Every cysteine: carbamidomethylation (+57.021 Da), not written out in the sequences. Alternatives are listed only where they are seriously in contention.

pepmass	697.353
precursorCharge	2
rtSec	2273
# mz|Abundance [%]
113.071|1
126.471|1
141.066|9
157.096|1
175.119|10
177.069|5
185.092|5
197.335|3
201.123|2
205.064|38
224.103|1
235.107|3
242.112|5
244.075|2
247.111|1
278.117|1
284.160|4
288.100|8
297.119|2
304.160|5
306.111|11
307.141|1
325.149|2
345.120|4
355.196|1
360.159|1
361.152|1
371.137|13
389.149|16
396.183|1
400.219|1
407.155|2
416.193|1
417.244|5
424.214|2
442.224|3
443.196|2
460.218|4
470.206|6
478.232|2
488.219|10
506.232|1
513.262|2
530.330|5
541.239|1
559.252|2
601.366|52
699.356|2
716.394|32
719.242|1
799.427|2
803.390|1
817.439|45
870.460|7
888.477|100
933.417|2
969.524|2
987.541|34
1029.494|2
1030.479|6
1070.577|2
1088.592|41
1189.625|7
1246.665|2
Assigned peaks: y1 175.119, y2 304.160, y3 417.244, y4 530.330, y5 601.366, y6 716.394, y7 817.439, y8 888.477, y9 987.541, y10 1088.592, y11 1189.625, y12 1246.665, b2 205.064, b3 306.111, b4 407.155, b5 506.232, y3-NH3 400.219, y6-NH3 699.356, y7-H2O 799.427, y8-H2O 870.460, y9-H2O 969.524, y10-H2O 1070.577, b2-CH4SO 141.066, b3-CH4SO 242.112, b3-H2O 288.100, b4-H2O 389.149, b5-H2O 488.219, b6-CH4SO 513.262, b6-H2O 559.252, a2 177.069, a3 278.117, a5 478.232, internal-TV 201.123
Best candidate: M[+15.9949]GTTVATN[+0.9840]ALLER (very high, 99%)
Modified residues: oxidation on M1 and deamidation on N8
Formula: C57H100N16O22S
Monoisotopic mass: 1392.6919 Da
Matched intensity: 85%
Bond coverage: 12 of 12
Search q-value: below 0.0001
Order taken from the database: none

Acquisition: The specimen is from Sordaria macrospora. Recorded for this sample: strain: R19027 (wild type); genotype: wild type; genome: PRJNA391581; material: mycelium; time: 7 days; medium: BMM liquid medium; method: trypsin digestion, pH 8. Digest: trypsin.